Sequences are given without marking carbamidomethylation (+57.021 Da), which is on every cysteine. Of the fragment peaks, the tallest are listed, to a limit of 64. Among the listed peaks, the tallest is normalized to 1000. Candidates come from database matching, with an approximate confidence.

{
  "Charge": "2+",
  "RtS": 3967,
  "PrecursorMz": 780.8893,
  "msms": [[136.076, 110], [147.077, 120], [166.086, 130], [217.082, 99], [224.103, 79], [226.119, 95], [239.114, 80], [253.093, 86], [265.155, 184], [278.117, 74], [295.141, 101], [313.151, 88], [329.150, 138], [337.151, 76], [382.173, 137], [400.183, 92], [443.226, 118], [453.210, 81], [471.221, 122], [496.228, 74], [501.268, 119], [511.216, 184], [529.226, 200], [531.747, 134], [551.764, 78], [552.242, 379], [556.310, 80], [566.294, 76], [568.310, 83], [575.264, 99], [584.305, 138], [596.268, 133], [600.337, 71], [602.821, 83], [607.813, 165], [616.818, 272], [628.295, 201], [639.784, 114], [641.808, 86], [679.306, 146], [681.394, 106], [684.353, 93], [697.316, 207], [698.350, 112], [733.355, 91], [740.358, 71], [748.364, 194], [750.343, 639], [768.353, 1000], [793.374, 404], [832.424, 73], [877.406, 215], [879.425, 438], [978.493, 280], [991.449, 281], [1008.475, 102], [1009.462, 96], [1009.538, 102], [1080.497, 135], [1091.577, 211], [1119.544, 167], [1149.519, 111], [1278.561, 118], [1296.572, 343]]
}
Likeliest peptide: ALDHDPVENKIYF
Posterior probability: 0.99
Could also be: none
Monoisotopic mass: 1559.7620 Da | Mass error: +1.3 ppm | Backbone bonds with an ion: 7 of 12 | Protein: Pro-epidermal growth factor (EGF, P01133) | Location: 516-528 | Species: Homo sapiens | Measured neutral mass: 1559.764 Da | Residues whose order the peaks leave open: A1-D5, P6-V7
Peaks accounted for: 552.242 = b5, 991.449 = b9, 616.818 = b11 2+, 877.406 = b8, 748.364 = b7, 1119.544 = b10, 607.813 = b11-H2O 2+, 329.150 = y2, 166.086 = y1, 698.350 = b12 2+, 136.076 = immonium Y, 681.394 = PVENKI internal, 1009.538 = y8, 568.310 = PVENK internal, 551.764 = b10-NH3 2+, 496.228 = b9 2+

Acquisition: Organism: Homo sapiens. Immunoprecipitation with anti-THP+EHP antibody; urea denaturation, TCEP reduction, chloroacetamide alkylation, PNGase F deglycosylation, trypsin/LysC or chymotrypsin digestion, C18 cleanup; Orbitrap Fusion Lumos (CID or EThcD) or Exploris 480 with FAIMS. Sample conditions: method: Orbitrap Fusion Lumos, chymotrypsin digest, EThcD. For digestion, chymotrypsin was used. Note that fragmentation was by HCD.